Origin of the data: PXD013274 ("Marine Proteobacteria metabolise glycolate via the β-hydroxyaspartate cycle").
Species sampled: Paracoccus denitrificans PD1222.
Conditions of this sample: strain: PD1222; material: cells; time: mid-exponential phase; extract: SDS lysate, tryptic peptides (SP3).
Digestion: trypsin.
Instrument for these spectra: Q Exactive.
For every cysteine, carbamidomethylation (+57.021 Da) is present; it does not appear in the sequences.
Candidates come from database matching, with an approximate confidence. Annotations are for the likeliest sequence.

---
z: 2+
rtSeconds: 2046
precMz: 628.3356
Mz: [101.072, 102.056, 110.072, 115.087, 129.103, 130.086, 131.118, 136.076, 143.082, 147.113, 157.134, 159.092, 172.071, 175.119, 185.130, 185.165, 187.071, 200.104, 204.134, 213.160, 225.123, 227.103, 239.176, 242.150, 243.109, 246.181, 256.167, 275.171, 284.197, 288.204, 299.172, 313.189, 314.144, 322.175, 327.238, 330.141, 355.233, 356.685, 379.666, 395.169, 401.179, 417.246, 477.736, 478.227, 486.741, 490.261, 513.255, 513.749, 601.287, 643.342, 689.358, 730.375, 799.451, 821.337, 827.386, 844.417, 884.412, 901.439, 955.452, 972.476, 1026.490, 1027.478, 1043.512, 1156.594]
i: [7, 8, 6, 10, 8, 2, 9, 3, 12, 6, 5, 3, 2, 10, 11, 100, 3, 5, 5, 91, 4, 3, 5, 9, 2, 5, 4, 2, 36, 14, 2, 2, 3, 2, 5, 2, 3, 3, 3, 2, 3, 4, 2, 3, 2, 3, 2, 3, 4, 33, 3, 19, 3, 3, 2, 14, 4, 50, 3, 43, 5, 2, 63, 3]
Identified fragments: 175.12: y1 +R; 288.20: y2 +L; 417.25: y3 +E; 643.34: y5 +PE; 730.38: y6 +S; 844.42: y7 +N; 901.44: y8 +G; 972.48: y9 +A; 486.74: y9++; 1043.51: y10 +A; 1156.59: y11 +L; 213.16: b2 +VL; 284.20: b3 +A; 355.23: b4 +A; 356.69: y6-H2O++; 827.39: y7-NH3; 884.41: y8-NH3; 955.45: y9-NH3; 477.74: y9-H2O++; 478.23: y9-NH3++; 1026.49: y10-NH3; 513.26: y10-H2O++; 513.75: y10-NH3++; 185.17: a2; 327.24: a4; 115.09: internal-AA-CO; 143.08: internal-AA; 157.13: internal-LA-CO; 172.07: internal-GN; 185.13: internal-LA; 200.10: internal-AAG; 227.10: internal-PE; 243.11: internal-AGN; 256.17: internal-LAA; 313.19: internal-LAAG; 314.14: internal-AAGN; 330.14: internal-AGNS; 102.06: E immonium
First choice: VLAAGNSPEELR
Conf.: 0.99
Runners-up: none close
Mods: none
Cleavages seen: 10 of 11
Protein match: Polysaccharide export protein (Pden_1559, A1B2B5)
Protein positions: 147-158
Species: Paracoccus denitrificans
Stretches of unproven order: P8-E9